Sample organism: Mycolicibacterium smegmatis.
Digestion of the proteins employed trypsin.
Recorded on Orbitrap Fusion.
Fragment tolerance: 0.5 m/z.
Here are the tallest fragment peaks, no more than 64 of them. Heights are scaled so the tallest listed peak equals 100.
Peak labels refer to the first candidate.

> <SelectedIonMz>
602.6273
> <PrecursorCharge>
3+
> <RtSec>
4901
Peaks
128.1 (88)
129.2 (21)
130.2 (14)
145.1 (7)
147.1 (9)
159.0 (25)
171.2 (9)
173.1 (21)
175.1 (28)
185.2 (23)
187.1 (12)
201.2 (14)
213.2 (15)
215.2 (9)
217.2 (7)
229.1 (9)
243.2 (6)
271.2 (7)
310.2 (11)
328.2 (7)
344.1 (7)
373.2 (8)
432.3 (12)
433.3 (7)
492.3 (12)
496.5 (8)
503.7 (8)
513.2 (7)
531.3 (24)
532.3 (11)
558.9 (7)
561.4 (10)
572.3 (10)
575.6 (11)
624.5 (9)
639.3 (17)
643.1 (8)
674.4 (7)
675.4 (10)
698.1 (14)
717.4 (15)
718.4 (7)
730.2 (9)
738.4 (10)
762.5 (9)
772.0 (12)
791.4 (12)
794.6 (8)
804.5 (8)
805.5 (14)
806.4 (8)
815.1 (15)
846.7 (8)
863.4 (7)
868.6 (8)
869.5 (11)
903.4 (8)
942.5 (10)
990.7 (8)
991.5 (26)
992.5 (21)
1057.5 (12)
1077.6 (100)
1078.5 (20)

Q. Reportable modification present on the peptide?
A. Yes. The peptide carries the following: oxidation on M11.

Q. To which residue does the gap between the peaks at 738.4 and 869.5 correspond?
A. The step is 131.1; methionine (M) has residue mass 131.0 and matches it.

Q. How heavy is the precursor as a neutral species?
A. 1804.860 Da, from (m/z − 1.00728) × 3.

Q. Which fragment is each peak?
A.
ion	m/z
y_1 +R	175.1
y_4 +GIF	492.3
y_5 +M(+15.99)	639.3
y_6 +V	738.4
y_7 +M	869.5
y_8++ +H	503.7
y_9++ +D	561.4
b_2 +LS	201.2
b_5 +EQN	572.3
a_2	173.1

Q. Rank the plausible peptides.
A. LSEQNLDHMVM(+15.99)GIFR - firm, 99%